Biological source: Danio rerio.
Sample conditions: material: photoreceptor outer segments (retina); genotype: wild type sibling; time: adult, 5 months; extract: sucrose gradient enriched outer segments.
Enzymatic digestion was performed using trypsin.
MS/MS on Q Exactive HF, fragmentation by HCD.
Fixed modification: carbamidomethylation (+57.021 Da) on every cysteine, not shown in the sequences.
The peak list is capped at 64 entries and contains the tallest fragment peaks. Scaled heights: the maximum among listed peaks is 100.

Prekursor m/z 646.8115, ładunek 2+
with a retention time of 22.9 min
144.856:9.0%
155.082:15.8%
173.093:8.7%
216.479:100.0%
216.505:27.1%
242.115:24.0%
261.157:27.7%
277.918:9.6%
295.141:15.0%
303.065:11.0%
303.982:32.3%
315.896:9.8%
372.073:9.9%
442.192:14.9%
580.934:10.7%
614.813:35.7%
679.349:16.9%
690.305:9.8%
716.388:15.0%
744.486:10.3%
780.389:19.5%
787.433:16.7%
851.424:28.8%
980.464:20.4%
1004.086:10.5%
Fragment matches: y3 = 261.157; y7 = 679.349; y8 = 780.389; y9 = 851.424; y10 = 980.464; b2 = 155.082; b3 = 242.115; b5 = 442.192; y9-CH4SO = 787.433; b4-H2O = 295.141; parent-CH4SO^2 = 614.813
Match: PGSAEATTM(ox)GIGGK [confident]
Bonds covered: 7 of 13 | From protein: Cannabinoid receptor-interacting protein 1a (cnrip1a, Q6DBX3) | Organism: Danio rerio